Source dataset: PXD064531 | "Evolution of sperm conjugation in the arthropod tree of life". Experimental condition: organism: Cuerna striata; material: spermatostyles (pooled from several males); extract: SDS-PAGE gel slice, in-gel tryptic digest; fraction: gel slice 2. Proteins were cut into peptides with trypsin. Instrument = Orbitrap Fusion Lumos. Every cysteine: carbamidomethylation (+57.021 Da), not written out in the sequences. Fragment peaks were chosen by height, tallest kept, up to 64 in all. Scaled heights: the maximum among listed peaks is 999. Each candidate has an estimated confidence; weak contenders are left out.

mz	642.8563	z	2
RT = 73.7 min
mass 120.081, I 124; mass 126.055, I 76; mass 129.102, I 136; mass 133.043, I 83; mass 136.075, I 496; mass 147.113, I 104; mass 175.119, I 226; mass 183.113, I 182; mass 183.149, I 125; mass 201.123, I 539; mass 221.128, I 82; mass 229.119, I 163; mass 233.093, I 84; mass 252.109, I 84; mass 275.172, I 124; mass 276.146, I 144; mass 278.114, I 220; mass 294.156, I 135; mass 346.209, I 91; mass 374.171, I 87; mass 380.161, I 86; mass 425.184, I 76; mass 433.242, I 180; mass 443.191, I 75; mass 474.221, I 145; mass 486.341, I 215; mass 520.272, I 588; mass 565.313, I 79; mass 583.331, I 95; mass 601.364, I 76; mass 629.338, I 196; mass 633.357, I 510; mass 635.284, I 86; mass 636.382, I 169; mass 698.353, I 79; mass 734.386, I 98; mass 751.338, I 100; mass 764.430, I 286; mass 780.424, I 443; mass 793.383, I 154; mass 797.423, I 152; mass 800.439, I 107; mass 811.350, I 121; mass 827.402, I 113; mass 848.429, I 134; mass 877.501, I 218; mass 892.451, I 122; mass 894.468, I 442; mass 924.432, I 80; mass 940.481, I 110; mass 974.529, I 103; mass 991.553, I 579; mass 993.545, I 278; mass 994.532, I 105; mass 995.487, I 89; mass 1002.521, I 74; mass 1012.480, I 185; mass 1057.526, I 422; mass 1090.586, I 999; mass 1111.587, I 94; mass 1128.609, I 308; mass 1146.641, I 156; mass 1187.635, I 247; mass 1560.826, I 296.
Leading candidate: GVHNLYDVLVR
Probability: 0.99
PTMs: none
Formula: C58H93N17O16
Share of listed intensity explained: 24%
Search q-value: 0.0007
Neutral mass: 1283.698 Da
Residues whose order the peaks leave open: G1-V2, V8-V10
Interpreted peaks: 991.55 (y8+), 136.08 (Y immonium), 1128.61 (y9+), 764.43 (y6+), 175.12 (y1+), 877.50 (y7+), 486.34 (y4+), 276.15 (b3-H2O+), 129.10 (a2+), 294.16 (b3+), 974.53 (y8-NH3+), 1111.59 (y9-NH3+), 601.36 (y5+)